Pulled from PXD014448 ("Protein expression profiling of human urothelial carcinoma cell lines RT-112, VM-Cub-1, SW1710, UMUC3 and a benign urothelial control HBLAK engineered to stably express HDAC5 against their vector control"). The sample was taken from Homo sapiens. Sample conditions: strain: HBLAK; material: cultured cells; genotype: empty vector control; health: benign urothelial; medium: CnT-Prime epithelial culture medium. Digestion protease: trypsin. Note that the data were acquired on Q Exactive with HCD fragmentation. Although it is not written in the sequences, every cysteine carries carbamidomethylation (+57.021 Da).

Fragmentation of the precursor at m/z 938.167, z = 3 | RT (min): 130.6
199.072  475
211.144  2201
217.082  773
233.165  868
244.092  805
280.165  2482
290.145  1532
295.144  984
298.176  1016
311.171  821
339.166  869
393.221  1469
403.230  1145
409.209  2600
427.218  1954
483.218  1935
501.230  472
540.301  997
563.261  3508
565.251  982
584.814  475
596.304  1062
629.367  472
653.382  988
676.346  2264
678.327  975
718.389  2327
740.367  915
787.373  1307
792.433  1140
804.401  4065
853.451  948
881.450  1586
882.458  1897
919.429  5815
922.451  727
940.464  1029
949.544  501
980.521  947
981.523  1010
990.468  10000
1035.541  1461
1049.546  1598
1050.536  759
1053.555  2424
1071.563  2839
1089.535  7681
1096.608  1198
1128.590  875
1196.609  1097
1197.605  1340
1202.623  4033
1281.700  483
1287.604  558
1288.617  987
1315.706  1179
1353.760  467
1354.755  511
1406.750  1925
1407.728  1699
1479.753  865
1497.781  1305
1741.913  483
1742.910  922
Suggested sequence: GEGTGVLGSLSLPLSELLVADQLCLDR (0.99)
Mods: only the fixed ones | Monoisotopic mass: 2811.4688 Da | Explained intensity: 66% | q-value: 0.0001 | Protein's organism: Homo sapiens | Order not shown by the fragments: G1-G3, T4-V6, L7-L12, P13-L14, S15-E16, D26-R27
Fragment assignments:
199.07 → internal SE-H2O
211.14 → internal LP
217.08 → internal SE
244.09 → b3
280.17 → internal SLP-H2O
290.15 → y2
298.18 → internal SLP
403.23 → y3
427.22 → internal PLSE
483.22 → b6-H2O
501.23 → b6
540.30 → internal PLSEL
563.26 → y4
596.30 → b7-H2O
653.38 → internal PLSELL
676.35 → y5
787.37 → y6-NH3
804.40 → y6
853.45 → b10-H2O
919.43 → y7
940.46 → b11-H2O
990.47 → y8
1053.56 → b12-H2O
1071.56 → b12
1089.54 → y9
1202.62 → y10
1281.70 → b14
1315.71 → y11
1479.75 → b16-H2O
1497.78 → b16
1741.91 → y15
1742.91 → y15 M+1